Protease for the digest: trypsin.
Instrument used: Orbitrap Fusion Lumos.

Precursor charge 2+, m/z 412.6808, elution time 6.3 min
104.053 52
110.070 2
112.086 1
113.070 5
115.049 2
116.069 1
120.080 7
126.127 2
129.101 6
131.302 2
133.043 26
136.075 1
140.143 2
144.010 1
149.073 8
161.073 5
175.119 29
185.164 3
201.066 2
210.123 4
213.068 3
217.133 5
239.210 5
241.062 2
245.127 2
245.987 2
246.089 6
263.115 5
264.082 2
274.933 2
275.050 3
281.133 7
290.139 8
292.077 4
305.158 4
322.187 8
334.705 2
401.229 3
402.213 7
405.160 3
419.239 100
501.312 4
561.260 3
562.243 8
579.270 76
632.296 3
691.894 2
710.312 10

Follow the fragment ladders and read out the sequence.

The 2+ precursor at m/z 412.6808 corresponds to a neutral mass of 823.347 Da.

Reading the y ions from the C-terminus, with water plus a proton (19.018) as the start:
y1 175.119: +156.101 = R
y2 322.187: +147.068 = F
y3 419.239: +97.052 = P
y4 579.270: +160.031 = C(+57.02)
y5 710.312: +131.042 = M
Mass difference, last y ion to MH+: 114.04 = tentatively N, or G + G

b series, N-terminal residue first, counted from a proton (1.007):
b(n) 115.049: +114.042 = tentatively N, or G + G
b(n) 246.089: +131.040 = M

Result: [gap 114.042]MC[Carbamidomethyl]PFR, incomplete where a mass is shown.

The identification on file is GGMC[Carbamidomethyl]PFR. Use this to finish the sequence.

114.042 Da is GG, whose residues add up to 114.043.
Its calculated mass is 823.347 Da, and the precursor gives 823.347.

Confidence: 0.99
Fragment ions:
  104.053 imm M
  112.086 imm R-NH3
  115.049 b2
  120.080 imm F
  133.043 imm C(cam)
  175.119 y1
  217.133 internal PF-CO
  245.127 internal PF
  246.089 b3
  264.082 internal MC[Carbamidomethyl]-CO
  290.139 y4^2
  292.077 internal MC[Carbamidomethyl]
  305.158 y2-NH3
  322.187 y2
  401.229 y3-H2O
  402.213 y3-NH3
  405.160 internal C[Carbamidomethyl]PF
  419.239 y3
  561.260 y4-H2O
  562.243 y4-NH3
  579.270 y4
  710.312 y5